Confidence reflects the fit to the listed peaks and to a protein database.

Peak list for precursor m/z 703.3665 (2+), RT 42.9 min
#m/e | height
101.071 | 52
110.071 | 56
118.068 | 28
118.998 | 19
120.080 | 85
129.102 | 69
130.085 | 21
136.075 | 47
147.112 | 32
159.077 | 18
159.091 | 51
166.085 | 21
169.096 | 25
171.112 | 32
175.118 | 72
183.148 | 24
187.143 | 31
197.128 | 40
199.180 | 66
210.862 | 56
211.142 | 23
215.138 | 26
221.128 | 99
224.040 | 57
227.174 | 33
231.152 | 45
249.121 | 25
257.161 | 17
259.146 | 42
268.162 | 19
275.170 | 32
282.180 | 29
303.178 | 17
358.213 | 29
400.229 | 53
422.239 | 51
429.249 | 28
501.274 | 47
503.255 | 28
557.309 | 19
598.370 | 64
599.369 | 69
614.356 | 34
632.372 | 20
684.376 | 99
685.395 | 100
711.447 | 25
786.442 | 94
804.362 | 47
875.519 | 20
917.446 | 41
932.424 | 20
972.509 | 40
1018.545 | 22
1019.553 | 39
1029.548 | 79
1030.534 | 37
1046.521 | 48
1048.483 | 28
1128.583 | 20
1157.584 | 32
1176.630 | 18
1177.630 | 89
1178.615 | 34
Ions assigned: 101.071 immonium Q, 120.080 immonium F, 159.091 immonium W, 175.118 y1, 221.128 a2, 249.121 b2, 303.178 y2, 400.229 y3, 501.274 y4, 614.356 y5, 685.395 y6, 786.442 y7, 972.509 y8, 1029.548 y9, 1157.584 y10
Shortlist: {"TFQGWTALTPQR": "secure, 99%"}
Molecular formula: C64H96N18O18
Theoretical neutral mass: 1404.7150 Da
Error: +2.5 ppm
Matched intensity: 33%
Bond coverage: 10 of 11
Measured neutral mass: 1404.718 Da
Order not fixed by the main ion series: T1-F2

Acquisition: The protein sample was treated with trypsin for digestion. The experiment used Q Exactive HF as its mass spectrometer.